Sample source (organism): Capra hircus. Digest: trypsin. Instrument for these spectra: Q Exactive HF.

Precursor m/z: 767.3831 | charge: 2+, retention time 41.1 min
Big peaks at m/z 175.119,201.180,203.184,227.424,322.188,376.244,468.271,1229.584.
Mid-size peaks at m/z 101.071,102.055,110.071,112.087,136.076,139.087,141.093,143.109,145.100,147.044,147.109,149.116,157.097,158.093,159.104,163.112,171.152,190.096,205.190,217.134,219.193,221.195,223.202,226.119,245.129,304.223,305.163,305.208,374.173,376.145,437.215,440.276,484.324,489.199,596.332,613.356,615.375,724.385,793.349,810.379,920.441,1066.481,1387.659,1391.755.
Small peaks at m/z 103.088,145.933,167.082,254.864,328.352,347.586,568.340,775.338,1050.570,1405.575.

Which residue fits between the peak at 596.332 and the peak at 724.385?
The gap is 128.053, which matches glutamine (Q), residue mass 128.059.

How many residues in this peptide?
The peptide has 9 residues.

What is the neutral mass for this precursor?
1532.752 Da, calculated as (m/z − 1.00728) × 2.

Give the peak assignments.
175.12 (y1 +R); 322.19 (y2 +F); 437.22 (y3 +D); 810.38 (y6 +PFE); 1066.48 (y8 +QQ); 468.27 (b1 +(+304.21)-Y); 596.33 (b2 +Q); 724.39 (b3 +Q); 158.09 (y1-NH3); 305.16 (y2-NH3); 793.35 (y6-NH3); 920.44 (y7-H2O); 440.28 (a1); 568.34 (a2); 374.17 (internal PFE); 489.20 (internal PFED); 101.07 (immonium Q); 102.06 (immonium E); 112.09 (immonium R-NH3); 136.08 (immonium Y)

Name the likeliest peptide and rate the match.
(+304.21)-YQQPFEDFR [0.98]

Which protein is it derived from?
1-phosphatidylinositol 4,5-bisphosphate phosphodiesterase gamma (PLCG1, A0A452FZB7), residues 1254 to 1262.

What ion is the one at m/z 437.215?
What appears at m/z 437.215 is y3, namely the last 3 residues (DFR), charge 1+.

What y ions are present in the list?
y1, y2, y3, y6 and y8.